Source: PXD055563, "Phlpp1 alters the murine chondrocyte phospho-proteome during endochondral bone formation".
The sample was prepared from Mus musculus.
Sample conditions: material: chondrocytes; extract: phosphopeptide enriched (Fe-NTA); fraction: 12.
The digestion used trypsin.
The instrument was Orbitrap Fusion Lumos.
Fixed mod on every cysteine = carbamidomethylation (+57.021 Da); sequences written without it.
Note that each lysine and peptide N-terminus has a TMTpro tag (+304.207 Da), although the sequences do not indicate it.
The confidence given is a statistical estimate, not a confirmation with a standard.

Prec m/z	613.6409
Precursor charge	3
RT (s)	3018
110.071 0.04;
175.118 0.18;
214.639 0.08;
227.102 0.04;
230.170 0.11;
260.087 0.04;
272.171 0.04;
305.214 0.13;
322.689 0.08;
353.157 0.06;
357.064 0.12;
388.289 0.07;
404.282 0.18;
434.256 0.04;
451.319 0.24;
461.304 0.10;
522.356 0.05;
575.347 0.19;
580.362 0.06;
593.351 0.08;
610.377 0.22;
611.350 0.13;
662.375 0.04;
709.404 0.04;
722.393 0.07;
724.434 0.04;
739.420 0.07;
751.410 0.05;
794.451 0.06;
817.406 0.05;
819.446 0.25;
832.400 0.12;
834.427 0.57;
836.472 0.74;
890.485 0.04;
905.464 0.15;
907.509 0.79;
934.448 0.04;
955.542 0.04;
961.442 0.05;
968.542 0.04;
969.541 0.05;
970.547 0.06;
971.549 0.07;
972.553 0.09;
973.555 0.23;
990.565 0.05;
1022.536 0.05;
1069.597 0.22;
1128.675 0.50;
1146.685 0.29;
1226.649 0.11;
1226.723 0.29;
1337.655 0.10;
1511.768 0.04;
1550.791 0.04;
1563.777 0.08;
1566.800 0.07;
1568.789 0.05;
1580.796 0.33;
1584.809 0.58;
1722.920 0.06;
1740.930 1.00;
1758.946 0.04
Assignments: 175.118 is y1 | 214.639 is y3^2+ | 260.087 is int SGD | 305.214 is whole tag | 404.282 is b1 | 461.304 is b2 | 575.347 is b3 | 610.377 is y5-H3PO4 | 662.375 is b4 | 739.420 is y6-H3PO4 | 817.406 is b6-NH3 | 834.427 is b6 | 836.472 is y7-H3PO4 | 905.464 is b7 | 907.509 is y8-H3PO4 | 934.448 is y7 | 1022.536 is y9-H3PO4 | 1337.655 is y13-H3PO4
Call: VGNSGDAPELS(ph)PRR
P(correct): 0.99
Modified residues: phosphorylation on S11
Elemental formula: C67[13C]7H125N22[15N]2O28P
Error: +0.0 ppm
Share of listed intensity explained: 37%
Cleavages seen: 8 of 13
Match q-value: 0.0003
Protein: Leucine zipper protein 1 (Luzp1, Q8R4U7)
Protein positions: 972-985
Taxon: Mus musculus
Measured neutral mass: 1837.901 Da
Stretches of unproven order: G5-D6, P8-S11, P12-R13